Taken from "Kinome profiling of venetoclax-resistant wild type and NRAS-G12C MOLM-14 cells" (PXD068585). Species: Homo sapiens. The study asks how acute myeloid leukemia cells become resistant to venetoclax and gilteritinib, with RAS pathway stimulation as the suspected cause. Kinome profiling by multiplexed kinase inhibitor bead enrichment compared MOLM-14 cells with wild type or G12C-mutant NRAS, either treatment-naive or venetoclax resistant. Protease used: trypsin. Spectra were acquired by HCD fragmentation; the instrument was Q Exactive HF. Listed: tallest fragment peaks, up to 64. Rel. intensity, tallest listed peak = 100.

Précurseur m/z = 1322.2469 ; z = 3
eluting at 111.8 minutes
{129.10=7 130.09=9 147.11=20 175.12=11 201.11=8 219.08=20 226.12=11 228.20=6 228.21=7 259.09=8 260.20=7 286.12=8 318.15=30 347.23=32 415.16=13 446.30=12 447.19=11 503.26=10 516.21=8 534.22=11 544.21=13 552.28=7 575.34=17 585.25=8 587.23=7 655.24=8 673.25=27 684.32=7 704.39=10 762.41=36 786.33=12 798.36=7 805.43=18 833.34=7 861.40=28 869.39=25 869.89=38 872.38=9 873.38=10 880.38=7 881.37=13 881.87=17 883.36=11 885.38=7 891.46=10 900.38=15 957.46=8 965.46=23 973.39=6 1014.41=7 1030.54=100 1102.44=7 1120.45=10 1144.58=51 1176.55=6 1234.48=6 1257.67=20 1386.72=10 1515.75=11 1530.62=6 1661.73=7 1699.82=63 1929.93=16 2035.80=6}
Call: M[Oxidation]AVESPSDSAENGQQIMDEPMGEEEINPQTEEVSIK, almost certain, 99%
Calculated monoisotopic mass: 3963.7184 Da; Precursor mass error: +0.1 ppm; Cleavages seen: 20 of 35; Taxon: Homo sapiens; Measured neutral mass: 3963.719 Da; Stretches of unproven order: M1-A2, P6-D8, S9-E11, G13-E19, P20-E23, P28-Q29
Fragment annotation: 147.11 is y1, 260.20 is y2, 347.23 is y3, 446.30 is y4, 575.34 is y5, 704.39 is y6, 805.43 is y7, 1030.54 is y9, 1144.58 is y10, 1257.67 is y11, 1386.72 is y12, 1515.75 is y13, 965.46 is y17++, 219.08 is b2, 318.15 is b3, 447.19 is b4, 534.22 is b5, 833.34 is b8, 1120.45 is b11, 1234.48 is b12, 129.10 is y1-H2O, 130.09 is y1-NH3, 516.21 is b5-H2O, 973.39 is b10-H2O, 1102.44 is b11-H2O, 226.12 is internal PQ, 259.09 is internal EE, 286.12 is internal PMG, 415.16 is internal EPMG, 544.21 is internal PMGEE, 585.25 is internal PQTEE, 587.23 is internal PSDSAE, 673.25 is internal PMGEEE, 684.32 is internal PQTEEV